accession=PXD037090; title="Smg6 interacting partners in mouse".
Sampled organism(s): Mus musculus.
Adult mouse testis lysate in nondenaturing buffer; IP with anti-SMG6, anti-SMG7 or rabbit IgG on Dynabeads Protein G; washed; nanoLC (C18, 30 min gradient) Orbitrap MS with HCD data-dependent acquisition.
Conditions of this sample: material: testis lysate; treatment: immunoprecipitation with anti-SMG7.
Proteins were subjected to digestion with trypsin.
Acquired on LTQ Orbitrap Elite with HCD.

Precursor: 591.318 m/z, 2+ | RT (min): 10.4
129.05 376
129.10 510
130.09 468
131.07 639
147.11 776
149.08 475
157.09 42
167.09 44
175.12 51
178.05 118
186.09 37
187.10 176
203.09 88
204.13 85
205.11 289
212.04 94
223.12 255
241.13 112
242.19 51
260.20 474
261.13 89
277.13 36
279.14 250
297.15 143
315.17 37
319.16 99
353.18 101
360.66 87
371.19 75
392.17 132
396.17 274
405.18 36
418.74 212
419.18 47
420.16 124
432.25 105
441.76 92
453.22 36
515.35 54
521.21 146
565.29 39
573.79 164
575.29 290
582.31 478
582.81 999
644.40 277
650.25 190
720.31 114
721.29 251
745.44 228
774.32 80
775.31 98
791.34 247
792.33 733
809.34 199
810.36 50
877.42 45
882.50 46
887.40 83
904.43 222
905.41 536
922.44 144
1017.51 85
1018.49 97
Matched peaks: y1 at 147.11, y2 at 260.20, y5 at 515.35, y6 at 644.40, y7 at 745.44, y8 at 882.50, y8++ at 441.76, b2 at 186.09, b8 at 809.34, b8++ at 405.18, b9 at 922.44, y1-H2O at 129.10, y1-NH3 at 130.09, y2-H2O at 242.19, b4-H2O at 419.18, b4-NH3 at 420.16, b5-NH3 at 521.21, b6-NH3 at 650.25, b7-H2O at 720.31, b7-NH3 at 721.29, b7-H2O++ at 360.66, b8-H2O at 791.34, b8-NH3 at 792.33, b8-H2O++ at 396.17, b9-H2O at 904.43, b9-NH3 at 905.41, b9-NH3++ at 453.22, b10-H2O at 1017.51, b10-NH3 at 1018.49, parent-H2O++ at 582.31, parent-NH3++ at 582.81
Peptide call: QGNHTEAALLK
Assignment confidence: 0.99
Runners-up: -
Calculated mass: 1180.6200 Da | Share of listed intensity explained: 62% | Backbone bonds with an ion: 8 of 10 | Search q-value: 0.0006 | Source protein: Inositol 1,4,5-trisphosphate-gated calcium channel ITPR2 (Itpr2, Q9Z329) | Measured neutral mass: 1180.621 Da